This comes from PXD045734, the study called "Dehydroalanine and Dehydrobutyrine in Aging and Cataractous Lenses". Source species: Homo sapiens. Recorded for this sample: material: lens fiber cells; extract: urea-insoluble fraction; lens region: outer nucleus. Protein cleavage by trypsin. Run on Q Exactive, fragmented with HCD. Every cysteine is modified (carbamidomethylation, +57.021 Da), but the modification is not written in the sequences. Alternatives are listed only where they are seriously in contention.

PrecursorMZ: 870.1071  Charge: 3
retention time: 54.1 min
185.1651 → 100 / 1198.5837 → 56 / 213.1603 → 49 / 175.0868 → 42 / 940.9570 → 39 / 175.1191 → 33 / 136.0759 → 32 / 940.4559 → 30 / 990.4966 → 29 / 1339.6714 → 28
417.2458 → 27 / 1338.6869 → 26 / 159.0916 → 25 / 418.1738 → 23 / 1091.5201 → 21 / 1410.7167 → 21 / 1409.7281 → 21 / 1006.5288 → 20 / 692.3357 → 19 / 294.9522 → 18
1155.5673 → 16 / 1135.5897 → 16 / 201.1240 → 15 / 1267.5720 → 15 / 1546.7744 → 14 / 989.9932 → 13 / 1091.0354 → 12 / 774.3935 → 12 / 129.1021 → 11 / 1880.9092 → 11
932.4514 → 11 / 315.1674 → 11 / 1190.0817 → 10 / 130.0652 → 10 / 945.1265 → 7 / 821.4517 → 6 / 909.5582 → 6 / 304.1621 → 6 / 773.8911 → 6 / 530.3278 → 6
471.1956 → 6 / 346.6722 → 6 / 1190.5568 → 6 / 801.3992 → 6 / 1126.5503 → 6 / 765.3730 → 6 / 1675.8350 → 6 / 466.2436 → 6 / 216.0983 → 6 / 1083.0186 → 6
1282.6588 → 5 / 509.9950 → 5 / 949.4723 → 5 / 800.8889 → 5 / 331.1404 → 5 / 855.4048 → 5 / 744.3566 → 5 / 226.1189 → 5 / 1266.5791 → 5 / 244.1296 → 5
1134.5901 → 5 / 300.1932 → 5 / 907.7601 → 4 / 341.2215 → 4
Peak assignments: {"175.1191": "y1", "304.1621": "y2", "417.2458": "y3", "530.3278": "y4", "821.4517": "y6", "1006.5288": "y8", "1134.5901": "y9", "1338.6869": "y11", "1409.7281": "y12", "1546.7744": "y13", "773.8911": "y13++", "1675.8350": "y14", "940.4559": "y16++", "989.9932": "y17++", "1091.0354": "y18++", "1126.5503": "y19++", "1198.5837": "y21++", "213.1603": "b2", "300.1932": "b3", "765.3730": "y13-NH3++", "185.1651": "a2", "201.1240": "LS internal", "216.0983": "SGA internal", "331.1404": "GAW[+15.9949] internal", "418.1738": "SGAW[+15.9949] internal", "471.1956": "GFEH internal", "136.0759": "imm Y", "159.0916": "imm W", "940.9570": "y16++ isotope", "990.4966": "y17++ isotope"}
Peptide: VLSGAW[+15.9949]VGFEHAGFQGQQYILER (leaning)
Neutral mass: 2607.299 Da